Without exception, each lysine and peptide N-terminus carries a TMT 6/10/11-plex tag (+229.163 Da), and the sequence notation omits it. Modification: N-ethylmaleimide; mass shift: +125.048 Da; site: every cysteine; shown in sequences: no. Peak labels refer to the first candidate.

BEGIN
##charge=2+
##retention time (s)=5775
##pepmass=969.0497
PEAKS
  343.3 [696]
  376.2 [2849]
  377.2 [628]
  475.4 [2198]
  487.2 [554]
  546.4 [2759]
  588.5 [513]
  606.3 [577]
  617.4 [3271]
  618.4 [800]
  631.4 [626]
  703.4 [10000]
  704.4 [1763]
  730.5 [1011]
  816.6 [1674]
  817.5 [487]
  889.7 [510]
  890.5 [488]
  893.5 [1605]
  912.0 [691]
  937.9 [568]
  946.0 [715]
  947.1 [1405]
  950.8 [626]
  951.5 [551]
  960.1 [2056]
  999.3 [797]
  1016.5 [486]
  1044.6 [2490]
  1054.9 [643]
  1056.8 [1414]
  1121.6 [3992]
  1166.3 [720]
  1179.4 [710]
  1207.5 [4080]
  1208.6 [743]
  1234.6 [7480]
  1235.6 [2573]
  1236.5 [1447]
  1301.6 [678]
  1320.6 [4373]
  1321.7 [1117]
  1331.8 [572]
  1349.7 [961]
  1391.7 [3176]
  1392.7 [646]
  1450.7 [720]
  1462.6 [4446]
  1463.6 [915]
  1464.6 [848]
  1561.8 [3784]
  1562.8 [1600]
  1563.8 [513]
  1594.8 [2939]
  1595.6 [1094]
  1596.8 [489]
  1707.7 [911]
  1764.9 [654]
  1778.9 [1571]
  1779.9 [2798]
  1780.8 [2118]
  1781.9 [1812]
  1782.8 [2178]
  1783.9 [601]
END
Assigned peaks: 376.2 [y1 +K]; 475.4 [y2 +V]; 546.4 [y3 +A]; 617.4 [y4 +A]; 730.5 [y5 +I]; 893.5 [y6 +Y]; 1121.6 [y7 +C]; 1234.6 [y8 +L]; 1349.7 [y9 +D]; 1450.7 [y10 +T]; 1594.8 [y12 +GS]; 343.3 [b1 +L]; 487.2 [b3 +GS]; 588.5 [b4 +T]; 703.4 [b5 +D]; 816.6 [b6 +L]; 1044.6 [b7 +C]; 1207.5 [b8 +Y]; 1320.6 [b9 +I]; 1391.7 [b10 +A]; 1462.6 [b11 +A]; 1561.8 [b12 +V]; 1331.8 [y9-H2O]; 1016.5 [a7]; 960.1 [p-H2O^2]; 377.2 [y1 isotope]; 618.4 [y4 isotope]; 704.4 [b5 isotope]; 817.5 [b6 isotope]; 1208.6 [b8 isotope]; 1235.6 [y8 isotope]; 1321.7 [b9 isotope]; 1392.7 [b10 isotope]; 1463.6 [b11 isotope]; 1562.8 [b12 isotope]; 1595.6 [y12 isotope]
Best match: LGSTDLCYIAAVK (confident, 99%)
Modifications: only the fixed ones | Precursor mass error: +5.3 ppm | Share of listed intensity explained: 75% | Bond coverage: 11 of 12 | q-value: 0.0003

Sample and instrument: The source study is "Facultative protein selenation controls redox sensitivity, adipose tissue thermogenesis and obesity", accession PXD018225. The sample originates from Mus musculus. Digestion protease: trypsin. Acquired on LTQ Orbitrap Velos with CID. Fragment m/z values are accurate only to about 0.5.